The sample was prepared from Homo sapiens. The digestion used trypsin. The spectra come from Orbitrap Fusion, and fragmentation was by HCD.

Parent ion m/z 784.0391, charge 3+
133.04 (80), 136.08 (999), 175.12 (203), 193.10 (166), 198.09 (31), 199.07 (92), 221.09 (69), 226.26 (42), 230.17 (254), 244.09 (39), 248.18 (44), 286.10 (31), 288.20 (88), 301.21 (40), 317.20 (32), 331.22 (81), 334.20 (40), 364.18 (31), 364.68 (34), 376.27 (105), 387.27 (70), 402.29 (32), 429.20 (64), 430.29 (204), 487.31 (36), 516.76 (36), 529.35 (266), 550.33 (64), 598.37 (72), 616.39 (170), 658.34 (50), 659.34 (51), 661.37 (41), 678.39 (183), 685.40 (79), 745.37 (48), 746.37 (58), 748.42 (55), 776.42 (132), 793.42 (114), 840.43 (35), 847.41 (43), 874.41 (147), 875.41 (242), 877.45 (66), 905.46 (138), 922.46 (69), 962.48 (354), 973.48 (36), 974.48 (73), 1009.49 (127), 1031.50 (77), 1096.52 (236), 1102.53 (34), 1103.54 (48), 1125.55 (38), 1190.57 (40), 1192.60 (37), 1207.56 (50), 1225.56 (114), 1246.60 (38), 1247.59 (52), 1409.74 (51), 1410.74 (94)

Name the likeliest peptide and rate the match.
(+229.16)-TVVSC(+57.02)EGYESSEDQYVLR
Confidence in the match: 0.99

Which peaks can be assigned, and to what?
133.04 = C(cam) immonium; 136.08 = Y immonium; 175.12 = y(1); 193.10 = int(GY-CO); 221.09 = int(GY); 230.17 = tag ion; 244.09 = int(DQ); 288.20 = y(2); 331.22 = b(1); 387.27 = y(3); 402.29 = a(2); 430.29 = b(2); 529.35 = b(3); 550.33 = y(4); 598.37 = b(4)-H2O; 616.39 = b(4); 661.37 = y(5)-NH3; 678.39 = y(5); 748.42 = a(5); 776.42 = b(5); 793.42 = y(6); 905.46 = b(6); 922.46 = y(7); 962.48 = b(7); 1009.49 = y(8); 1096.52 = y(9); 1125.55 = b(8); 1207.56 = y(10)-H2O; 1225.56 = y(10)

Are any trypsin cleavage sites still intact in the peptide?
No missed sites.

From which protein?
Store-operated calcium entry-associated regulatory factor (SARAF, Q96BY9), residues 110 to 127.